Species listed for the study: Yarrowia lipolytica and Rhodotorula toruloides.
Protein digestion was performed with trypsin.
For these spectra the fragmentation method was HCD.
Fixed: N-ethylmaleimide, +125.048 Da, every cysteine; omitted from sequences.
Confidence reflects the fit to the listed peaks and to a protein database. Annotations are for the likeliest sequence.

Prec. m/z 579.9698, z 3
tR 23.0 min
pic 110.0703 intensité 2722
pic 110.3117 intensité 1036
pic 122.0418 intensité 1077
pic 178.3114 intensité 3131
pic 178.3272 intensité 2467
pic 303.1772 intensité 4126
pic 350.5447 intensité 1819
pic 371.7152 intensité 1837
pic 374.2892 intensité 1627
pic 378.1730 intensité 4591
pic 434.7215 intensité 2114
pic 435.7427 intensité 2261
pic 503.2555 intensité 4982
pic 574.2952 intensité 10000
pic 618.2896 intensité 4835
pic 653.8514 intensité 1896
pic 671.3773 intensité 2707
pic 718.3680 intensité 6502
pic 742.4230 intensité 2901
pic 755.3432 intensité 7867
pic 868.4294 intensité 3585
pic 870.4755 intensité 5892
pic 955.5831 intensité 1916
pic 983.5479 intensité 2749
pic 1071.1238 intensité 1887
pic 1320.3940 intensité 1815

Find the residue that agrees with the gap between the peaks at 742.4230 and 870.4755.
The residue matching the gap of 128.0525 is glutamine (Q), residue mass 128.0586.

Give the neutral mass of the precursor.
Using (m/z − 1.00728) × 3, the mass is 1736.888 Da.

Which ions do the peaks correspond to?
303.1772 → y2 +QR
503.2555 → y4 +AE
618.2896 → y5 +D
755.3432 → y6 +H
378.1730 → y6²⁺
868.4294 → y7 +L
434.7215 → y7²⁺
671.3773 → b6
742.4230 → b7 +A
371.7152 → b7²⁺
870.4755 → b8 +Q
435.7427 → b8²⁺
983.5479 → b9 +L
653.8514 → b12²⁺ +HDA
718.3680 → b13²⁺ +E
574.2952 → parent-NH3³⁺
110.0703 → immonium H

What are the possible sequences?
{"RLTATQAQLHDAEQR": "high"}

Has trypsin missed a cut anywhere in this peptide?
After R1; 1 in total.

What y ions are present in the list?
y2, y4, y5, y6 and y7.

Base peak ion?
The ion parent-NH3³⁺ accounts for m/z 574.2952: the whole peptide after loss of ammonia.

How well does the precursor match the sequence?
theoretical_mz=579.9712; error=-2.4 ppm.